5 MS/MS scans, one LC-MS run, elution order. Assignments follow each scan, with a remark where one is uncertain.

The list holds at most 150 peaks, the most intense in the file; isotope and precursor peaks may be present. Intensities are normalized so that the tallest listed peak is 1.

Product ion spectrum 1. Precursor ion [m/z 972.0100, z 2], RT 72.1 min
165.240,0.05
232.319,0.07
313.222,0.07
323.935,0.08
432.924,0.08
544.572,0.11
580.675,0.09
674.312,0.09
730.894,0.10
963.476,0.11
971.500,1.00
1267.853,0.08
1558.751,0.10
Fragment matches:
m/z 971.50: precursor++
m/z 1558.75: y17
m/z 674.31: y8
m/z 313.22: b3
Leading candidate: KLAAENGLDLSGVSGSGPGGR at M+1
Confidence in the match: 30%

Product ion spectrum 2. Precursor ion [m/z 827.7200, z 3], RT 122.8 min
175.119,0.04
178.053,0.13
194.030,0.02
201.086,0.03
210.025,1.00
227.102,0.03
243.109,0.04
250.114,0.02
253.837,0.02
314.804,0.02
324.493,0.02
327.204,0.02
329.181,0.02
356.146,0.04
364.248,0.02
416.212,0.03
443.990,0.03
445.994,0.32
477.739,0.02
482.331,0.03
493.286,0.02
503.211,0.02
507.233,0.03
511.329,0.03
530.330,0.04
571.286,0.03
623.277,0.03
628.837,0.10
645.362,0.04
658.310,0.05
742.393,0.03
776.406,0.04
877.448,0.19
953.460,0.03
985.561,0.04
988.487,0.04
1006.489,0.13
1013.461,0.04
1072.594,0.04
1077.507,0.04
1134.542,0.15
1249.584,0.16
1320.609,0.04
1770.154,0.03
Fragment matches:
m/z 877.45: y7
m/z 1249.58: y11
m/z 1134.54: y10
m/z 1006.49: y8
m/z 658.31: b6
m/z 1320.61: y12
m/z 243.11: b2
m/z 1077.51: y9
m/z 356.15: internal PEE
m/z 988.49: y8-H2O
m/z 1013.46: b9
m/z 175.12: y1
m/z 530.33: y4
m/z 776.41: y6
m/z 645.36: y5
m/z 507.23: b9++
m/z 571.29: b5
m/z 416.21: internal KEAS
m/z 329.18: internal KEA
m/z 503.21: internal PEEF
Leading candidate: NQKEASPEEFADGAETMDELLR at M+1
Confidence in the match: 99%
Molecular formula: C103H162N28O41S
Monoisotopic mass: 2479.1173 Da
Stretches of unproven order: N1-Q2, K3-A5, P7-E9, E19-L21

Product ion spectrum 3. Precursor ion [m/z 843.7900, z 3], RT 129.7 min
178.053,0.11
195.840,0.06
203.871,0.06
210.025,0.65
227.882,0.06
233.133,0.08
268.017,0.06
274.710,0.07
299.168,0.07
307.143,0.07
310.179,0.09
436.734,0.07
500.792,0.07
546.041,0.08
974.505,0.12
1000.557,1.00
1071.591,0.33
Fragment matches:
m/z 1000.56: y9
m/z 1071.59: y10
m/z 500.79: y9++
Leading candidate: KTVTSYVATYETLAPGQYLLGPR at M+1
Confidence in the match: 60%

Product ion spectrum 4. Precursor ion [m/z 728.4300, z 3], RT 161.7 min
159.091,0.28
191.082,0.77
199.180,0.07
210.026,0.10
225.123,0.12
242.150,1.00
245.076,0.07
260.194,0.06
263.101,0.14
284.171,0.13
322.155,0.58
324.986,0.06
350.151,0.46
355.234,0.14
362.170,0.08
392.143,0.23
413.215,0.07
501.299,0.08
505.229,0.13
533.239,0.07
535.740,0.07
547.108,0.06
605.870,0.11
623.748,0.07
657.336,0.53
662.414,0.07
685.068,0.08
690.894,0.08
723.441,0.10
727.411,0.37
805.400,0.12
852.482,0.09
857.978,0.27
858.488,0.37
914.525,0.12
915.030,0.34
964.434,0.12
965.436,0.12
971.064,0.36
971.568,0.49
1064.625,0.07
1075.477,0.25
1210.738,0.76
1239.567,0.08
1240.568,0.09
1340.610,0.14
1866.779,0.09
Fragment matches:
m/z 242.15: b2
m/z 1210.74: y11
m/z 971.57: y17++ iso1
m/z 971.06: y17++
m/z 915.03: y16++ iso1
m/z 857.98: y15++
m/z 392.14: internal FDE
m/z 355.23: b3
m/z 505.23: internal LFDE
m/z 225.12: b2-NH3
m/z 914.53: y16++
m/z 605.87: y11++
m/z 662.41: y12++
m/z 260.19: y2
Leading candidate: LQLLFDEIPVKEAVVEVIK at M+1
Confidence in the match: 90%
Molecular formula: C103H172N22O29
Monoisotopic mass: 2181.2661 Da
Stretches of unproven order: L1-Q2, F5-E7, P9-V17, I18-K19

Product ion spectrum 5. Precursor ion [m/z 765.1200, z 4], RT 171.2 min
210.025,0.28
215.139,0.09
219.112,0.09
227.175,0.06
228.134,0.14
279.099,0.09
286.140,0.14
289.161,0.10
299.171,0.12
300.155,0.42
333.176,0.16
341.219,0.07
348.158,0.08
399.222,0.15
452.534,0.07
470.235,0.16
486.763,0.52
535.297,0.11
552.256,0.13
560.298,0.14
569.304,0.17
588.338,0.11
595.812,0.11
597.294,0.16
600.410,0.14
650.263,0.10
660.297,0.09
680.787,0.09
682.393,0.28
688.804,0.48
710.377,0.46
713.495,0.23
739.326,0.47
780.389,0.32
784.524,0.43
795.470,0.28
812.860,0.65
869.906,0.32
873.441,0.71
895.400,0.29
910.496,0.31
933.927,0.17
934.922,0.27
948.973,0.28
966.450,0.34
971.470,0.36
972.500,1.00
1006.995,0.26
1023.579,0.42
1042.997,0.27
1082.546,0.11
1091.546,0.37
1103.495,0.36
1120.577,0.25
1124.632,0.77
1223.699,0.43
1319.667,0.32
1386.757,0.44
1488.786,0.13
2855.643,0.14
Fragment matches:
m/z 972.50: b8
m/z 873.44: b7
m/z 812.86: y14++
m/z 486.76: b8++
m/z 688.80: y12++
m/z 739.33: y13++
m/z 710.38: b6
m/z 1103.50: y9
m/z 966.45: y8
m/z 780.39: y6
m/z 1319.67: b11
m/z 895.40: y7
m/z 1043.00: y18++
m/z 569.30: a5
m/z 933.93: y16++
m/z 597.29: b5
m/z 560.30: b9++
m/z 552.26: y9++
m/z 535.30: y4
m/z 595.81: b10++
m/z 289.16: y2
m/z 219.11: internal FA
m/z 660.30: y11++
Leading candidate: EVRPDIYVFAELFTGSEHADNMFVNR at M+1
Confidence in the match: 99%
Molecular formula: C137H202N36O42S
Monoisotopic mass: 3055.4498 Da
Stretches of unproven order: E1-D5, S16-E17, N21-M22, F23-V24, N25-R26

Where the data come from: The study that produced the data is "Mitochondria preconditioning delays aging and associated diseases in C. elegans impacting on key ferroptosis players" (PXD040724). Species sampled: Caenorhabditis elegans. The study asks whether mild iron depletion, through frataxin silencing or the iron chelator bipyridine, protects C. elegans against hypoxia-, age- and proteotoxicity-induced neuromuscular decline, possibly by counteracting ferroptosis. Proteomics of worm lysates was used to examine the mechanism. The sample: material: whole worms; extract: tryptic digest of worm lysate. Proteins were subjected to digestion with trypsin. Instrument | Q Exactive.